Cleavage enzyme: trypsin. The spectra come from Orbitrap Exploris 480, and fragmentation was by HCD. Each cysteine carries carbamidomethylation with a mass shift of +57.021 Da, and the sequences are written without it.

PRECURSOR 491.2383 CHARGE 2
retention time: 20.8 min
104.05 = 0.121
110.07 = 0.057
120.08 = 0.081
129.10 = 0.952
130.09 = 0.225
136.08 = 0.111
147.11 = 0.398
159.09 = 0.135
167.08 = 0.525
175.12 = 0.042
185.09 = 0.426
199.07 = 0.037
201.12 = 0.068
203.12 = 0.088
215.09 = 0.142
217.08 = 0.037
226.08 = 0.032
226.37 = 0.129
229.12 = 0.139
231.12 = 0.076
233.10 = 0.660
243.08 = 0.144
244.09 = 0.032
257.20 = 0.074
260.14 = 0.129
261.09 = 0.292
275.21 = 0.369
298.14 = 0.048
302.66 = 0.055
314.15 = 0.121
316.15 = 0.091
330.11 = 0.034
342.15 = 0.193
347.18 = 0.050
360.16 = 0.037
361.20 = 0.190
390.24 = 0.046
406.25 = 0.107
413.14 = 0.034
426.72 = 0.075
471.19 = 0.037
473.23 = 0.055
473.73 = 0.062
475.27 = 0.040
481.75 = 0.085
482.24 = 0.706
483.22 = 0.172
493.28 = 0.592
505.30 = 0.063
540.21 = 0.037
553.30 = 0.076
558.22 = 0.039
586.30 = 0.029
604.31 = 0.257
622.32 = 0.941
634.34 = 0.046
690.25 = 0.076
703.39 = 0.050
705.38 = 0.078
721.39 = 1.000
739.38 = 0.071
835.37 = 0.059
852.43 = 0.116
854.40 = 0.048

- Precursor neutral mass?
  The calculation (m/z − 1.00728) × 2 returns 980.462 Da.

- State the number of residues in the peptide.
  Its length is 8 residues.

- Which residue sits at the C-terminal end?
  Lysine (K)

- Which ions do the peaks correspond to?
  147.11 → y1 +K
275.21 → y2 +K
406.25 → y3 +M
493.28 → y4 +S
622.32 → y5 +E
721.39 → y6 +V
361.20 → y6(2+)
852.43 → y7 +M
426.72 → y7(2+)
261.09 → b2 +EM
360.16 → b3 +V
835.37 → b7
129.10 → y1-H2O
130.09 → y1-NH3
257.20 → y2-H2O
475.27 → y4-H2O
604.31 → y5-H2O
302.66 → y5-H2O(2+)
243.08 → b2-H2O
342.15 → b3-H2O
471.19 → b4-H2O
558.22 → b5-H2O
233.10 → a2
482.24 → prec-H2O(2+)
199.07 → ES-H2O internal
201.12 → VE-CO internal
203.12 → MV-CO internal
217.08 → ES internal
229.12 → VE internal
231.12 → MV internal
260.14 → MK internal
298.14 → VES-H2O internal
316.15 → VES internal
347.18 → SMK internal
104.05 → imm. M

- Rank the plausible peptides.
  EMVESMKK 0.99

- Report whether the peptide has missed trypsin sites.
  The chain stayed uncut after K7, which makes 1.

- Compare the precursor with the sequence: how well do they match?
  That is an error of -5.1 ppm, since the calculated m/z is 491.2408.

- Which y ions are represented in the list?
  y1, y2, y3, y4, y5, y6 and y7.

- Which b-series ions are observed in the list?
  b2, b3 and b7.